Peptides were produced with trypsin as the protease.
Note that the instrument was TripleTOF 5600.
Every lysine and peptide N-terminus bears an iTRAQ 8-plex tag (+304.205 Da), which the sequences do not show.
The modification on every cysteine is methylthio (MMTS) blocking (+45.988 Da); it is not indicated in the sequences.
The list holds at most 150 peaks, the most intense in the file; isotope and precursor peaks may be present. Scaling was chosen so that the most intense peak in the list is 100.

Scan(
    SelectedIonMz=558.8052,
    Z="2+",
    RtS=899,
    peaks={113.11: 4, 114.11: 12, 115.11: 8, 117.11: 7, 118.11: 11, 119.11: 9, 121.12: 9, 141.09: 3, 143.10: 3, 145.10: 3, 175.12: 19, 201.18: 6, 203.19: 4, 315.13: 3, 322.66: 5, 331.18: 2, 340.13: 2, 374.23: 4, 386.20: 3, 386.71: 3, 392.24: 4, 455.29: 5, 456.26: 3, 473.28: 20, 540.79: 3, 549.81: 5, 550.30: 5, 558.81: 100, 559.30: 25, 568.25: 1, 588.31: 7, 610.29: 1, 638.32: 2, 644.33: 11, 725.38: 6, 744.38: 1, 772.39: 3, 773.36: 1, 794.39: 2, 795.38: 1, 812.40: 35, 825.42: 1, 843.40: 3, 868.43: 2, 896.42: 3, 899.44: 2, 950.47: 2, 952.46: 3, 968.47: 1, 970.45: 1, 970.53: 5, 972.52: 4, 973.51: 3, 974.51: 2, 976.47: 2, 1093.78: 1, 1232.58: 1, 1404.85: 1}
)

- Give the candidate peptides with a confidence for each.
  SHDQAVR (95%)

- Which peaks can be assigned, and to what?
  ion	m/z
reporter	113.11
reporter	114.11
reporter	115.11
reporter	117.11
reporter	118.11
reporter	119.11
reporter	121.12
y1+	175.12
int. DQA	315.13
b1+	392.24
y4-NH3+	456.26
y4+	473.28
precursor-H2O++	549.81
precursor-NH3++	550.30
precursor++	558.81
precursor++ isotope	559.30
y5+	588.31
b3+	644.33
y6+	725.38
b4+	772.39
b5-H2O+	825.42

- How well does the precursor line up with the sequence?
  With a calculated m/z of 558.8068, the error comes to -2.8 ppm.

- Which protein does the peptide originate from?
  Leukotriene A-4 hydrolase (LTA4H, P09960), residues 581 to 587.